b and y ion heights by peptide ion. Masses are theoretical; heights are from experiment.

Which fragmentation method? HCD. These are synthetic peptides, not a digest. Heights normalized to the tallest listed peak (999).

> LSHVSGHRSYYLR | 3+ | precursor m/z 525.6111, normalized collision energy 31
175.119 52 y1
201.123 32 b2
288.203 3 y2
338.182 122 b3
429.235 17 y6^2+
437.251 36 b4
437.736 4 b8^2+
451.266 3 y3
481.252 22 b9^2+
497.764 22 y7^2+
524.283 5 b5
526.275 141 y8^2+
562.783 6 b10^2+
569.791 816 y9^2+
614.330 5 y4
619.325 999 y10^2+
644.315 18 b11^2+
687.855 417 y11^2+
700.857 14 b12^2+
701.362 40 y5
731.371 275 y12^2+

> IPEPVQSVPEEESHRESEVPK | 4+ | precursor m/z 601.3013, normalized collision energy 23
211.144 6 b2
244.166 18 y2
340.187 7 b3
343.234 6 y3
437.239 1 b4
442.881 1 y11^3+
518.246 398 y13^3+
534.775 3 y9^2+
536.308 21 b5
551.269 17 y14^3+
580.280 4 y15^3+
599.297 5 y10^2+
622.966 2 y16^3+
663.818 20 y11^2+
664.366 36 b6
687.324 1 b18^3+
688.340 21 y18^3+
688.351 21 y6
720.347 5 b19^3+
728.339 18 y12^2+
731.354 11 y19^3+
751.398 151 b7
763.705 29 y20^3+
776.866 999 y13^2+
826.400 7 y14^2+
850.467 82 b8
869.916 28 y15^2+
1032.006 2 y18^2+

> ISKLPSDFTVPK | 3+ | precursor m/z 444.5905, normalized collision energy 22
147.113 10 y1
201.123 37 b2
244.166 143 y2
270.181 19 b5^2+
296.179 34 y5^2+
313.697 17 b6^2+
329.218 111 b3
343.234 23 y3
353.692 5 y6^2+
371.211 38 b7^2+
397.208 1 y7^2+
442.302 28 b4
444.282 95 y4
445.735 39 y8^2+
495.269 18 b9^2+
502.277 28 y9^2+
539.355 2 b5
544.803 4 b10^2+
566.324 141 y10^2+
591.350 62 y5
593.329 3 b11^2+
609.840 999 y11^2+
626.387 8 b6
706.377 41 y6
741.414 39 b7
793.409 21 y7
888.483 9 b8
890.462 215 y8
989.530 5 b9
1003.546 64 y9
1088.599 3 b10

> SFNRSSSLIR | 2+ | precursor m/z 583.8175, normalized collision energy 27
175.119 999 y1
235.108 98 b2
288.203 55 y2
440.220 48 b8^2+
466.767 107 y8^2+
488.319 34 y4
496.762 45 b9^2+
505.252 115 b4
592.284 42 b5
662.383 304 y6
679.316 37 b6
879.432 417 b8
992.516 632 b9

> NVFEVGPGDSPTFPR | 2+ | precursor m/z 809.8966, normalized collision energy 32
175.119 66 y1
214.119 421 b2
272.172 199 y2
361.187 299 b3
419.240 26 y3
487.241 104 y9^2+
490.230 224 b4
515.751 40 y10^2+
565.285 62 y11^2+
589.298 34 b5
617.341 112 y5
646.320 44 b6
704.373 455 y6
819.400 36 y7
876.421 39 y8
973.474 538 y9
1030.495 999 y10
1129.564 365 y11
1258.606 170 y12
1405.675 189 y13

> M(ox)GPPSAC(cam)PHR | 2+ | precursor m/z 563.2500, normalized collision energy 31
175.119 75 y1
205.064 93 b2
302.117 87 b3
409.231 120 y3
412.695 132 y7^2+
461.222 999 y8^2+
489.732 44 y9^2+
569.261 78 y4
640.298 83 y5
717.269 17 b7
727.330 71 y6
824.383 364 y7
921.436 139 y8
951.381 18 b9
978.457 63 y9